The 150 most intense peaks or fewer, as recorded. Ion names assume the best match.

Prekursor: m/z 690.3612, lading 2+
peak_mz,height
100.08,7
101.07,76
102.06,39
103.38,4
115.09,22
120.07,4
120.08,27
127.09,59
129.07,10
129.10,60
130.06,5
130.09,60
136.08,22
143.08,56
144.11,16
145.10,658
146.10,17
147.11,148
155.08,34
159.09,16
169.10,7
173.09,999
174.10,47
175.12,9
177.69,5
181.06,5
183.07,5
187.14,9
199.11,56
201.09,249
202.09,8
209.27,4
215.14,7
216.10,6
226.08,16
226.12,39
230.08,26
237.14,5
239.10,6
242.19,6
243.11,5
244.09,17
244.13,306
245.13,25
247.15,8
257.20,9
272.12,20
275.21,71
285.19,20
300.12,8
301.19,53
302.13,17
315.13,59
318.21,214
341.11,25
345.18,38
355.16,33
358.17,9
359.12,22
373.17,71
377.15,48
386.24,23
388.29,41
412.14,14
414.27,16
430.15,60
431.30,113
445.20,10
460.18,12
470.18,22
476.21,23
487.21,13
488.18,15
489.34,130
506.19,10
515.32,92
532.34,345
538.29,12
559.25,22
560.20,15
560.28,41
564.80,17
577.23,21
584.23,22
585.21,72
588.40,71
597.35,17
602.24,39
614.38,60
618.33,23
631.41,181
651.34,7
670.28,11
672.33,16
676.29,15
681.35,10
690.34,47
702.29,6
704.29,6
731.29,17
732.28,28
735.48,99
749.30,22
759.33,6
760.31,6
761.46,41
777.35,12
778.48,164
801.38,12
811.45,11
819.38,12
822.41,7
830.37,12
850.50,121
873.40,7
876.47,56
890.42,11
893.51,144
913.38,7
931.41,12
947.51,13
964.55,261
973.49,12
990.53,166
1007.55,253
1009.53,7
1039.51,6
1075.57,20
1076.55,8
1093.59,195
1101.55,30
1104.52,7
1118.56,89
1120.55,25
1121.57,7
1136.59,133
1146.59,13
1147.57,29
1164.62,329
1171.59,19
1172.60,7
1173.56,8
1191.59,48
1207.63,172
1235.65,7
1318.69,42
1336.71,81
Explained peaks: 147.11: y1 +K, 318.21: y2 +K(carb), 431.30: y3 +L, 532.34: y4 +T, 631.41: y5 +V, 778.48: y6 +F, 893.51: y7 +D, 1007.55: y8 +N, 1136.59: y9 +E, 1207.63: y10 +A, 173.09: b2 +TA, 244.13: b3 +A, 373.17: b4 +E, 487.21: b5 +N, 602.24: b6 +D, 749.30: b7 +F, 129.10: y1-H2O, 130.09: y1-NH3, 301.19: y2-NH3, 414.27: y3-NH3, 515.32: y4-NH3, 614.38: y5-NH3, 761.46: y6-NH3, 876.47: y7-NH3, 990.53: y8-NH3, 155.08: b2-H2O, 226.12: b3-H2O, 355.16: b4-H2O, 470.18: b5-NH3, 584.23: b6-H2O, 585.21: b6-NH3, 731.29: b7-H2O, 732.28: b7-NH3, 830.37: b8-H2O, 931.41: b9-H2O, 145.10: a2, 345.18: a4, 115.09: int AA-CO, 143.08: int AA, 183.07: int AE-H2O, 187.14: int TL-CO, 201.09: int AE, 215.14: int TL, 216.10: int EN-CO, 226.08: int EN-H2O, 230.08: int ND, 244.09: int EN, 247.15: int FV, 257.20: int LK(carb)-CO, 272.12: int AAE, 285.19: int LK(carb), 315.13: int AEN, 341.11: int END-H2O, 359.12: int END, 377.15: int NDF, 386.24: int TLK(carb), 430.15: int AEND, 476.21: int NDFV, 506.19: int ENDF, 102.06: immonium E, 120.08: immonium F, 146.10: a2 iso1, 174.10: b2 iso1, 202.09: int AE iso1, 245.13: b3 iso1
Candidate peptides:
  TAAENDFVTLK(carb)K	0.90
Modifications: carbamylation on K11; Formula: C60H98N16O21; Calculated monoisotopic mass: 1378.7092 Da; Precursor error: -1.0 ppm; Backbone bonds with an ion: 10 of 11; Source protein: Keratin, type II cytoskeletal 2 epidermal (KRT2, P35908); Taxon: Homo sapiens; Measured neutral mass: 1378.708 Da; Residues the ladder does not order: T1-A2

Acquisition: Species of origin: Pseudomonas aeruginosa BWHPSA046. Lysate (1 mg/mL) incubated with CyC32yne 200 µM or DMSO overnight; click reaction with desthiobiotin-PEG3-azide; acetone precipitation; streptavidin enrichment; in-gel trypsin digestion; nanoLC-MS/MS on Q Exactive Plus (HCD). Sample conditions: strain: PAO1; material: total cell lysate; extract: streptavidin enrichment of desthiobiotin-clicked proteins. The enzyme used for digestion was trypsin. Acquisition was done on Q Exactive Plus. Fragment peaks have been charge-reduced to 1+ wherever their charge could be determined.